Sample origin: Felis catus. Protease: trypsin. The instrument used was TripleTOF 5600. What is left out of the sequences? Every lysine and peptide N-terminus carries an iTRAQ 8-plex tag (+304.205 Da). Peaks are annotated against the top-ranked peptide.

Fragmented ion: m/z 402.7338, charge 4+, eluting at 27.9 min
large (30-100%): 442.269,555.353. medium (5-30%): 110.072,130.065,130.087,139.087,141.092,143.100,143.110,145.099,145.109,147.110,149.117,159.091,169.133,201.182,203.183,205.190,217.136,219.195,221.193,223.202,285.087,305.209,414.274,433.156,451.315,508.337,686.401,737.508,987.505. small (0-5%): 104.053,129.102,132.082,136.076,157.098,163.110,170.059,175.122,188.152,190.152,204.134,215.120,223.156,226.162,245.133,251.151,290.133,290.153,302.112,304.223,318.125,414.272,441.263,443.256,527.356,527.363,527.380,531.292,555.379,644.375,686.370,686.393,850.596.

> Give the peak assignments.
451.315 (y1+); 226.162 (y1++); 508.337 (y2+); 442.269 (b1+); 555.353 (b2+); 686.393 (b3+); 987.505 (b5+); 414.274 (a1+); 527.363 (a2+); 217.136 (internal-LM-CO); 245.133 (internal-LM); 290.133 (internal-MW-CO); 302.112 (internal-WD); 318.125 (internal-MW); 104.053 (M immonium); 110.072 (H immonium); 159.091 (W immonium); 305.209 (whole tag)

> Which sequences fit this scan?
* HLMWDLGK [99%]

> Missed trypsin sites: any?
It has none.

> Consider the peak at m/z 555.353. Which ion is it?
You are looking at b2+ at m/z 555.353, which corresponds to the first 2 residues (HL), charge 1+.

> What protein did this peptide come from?
Succinate dehydrogenase cytochrome b560 subunit, mitochondrial (SDHC, A0ABI7XSM6), residues 149 to 156.

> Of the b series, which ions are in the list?
b1, b2, b3 and b5.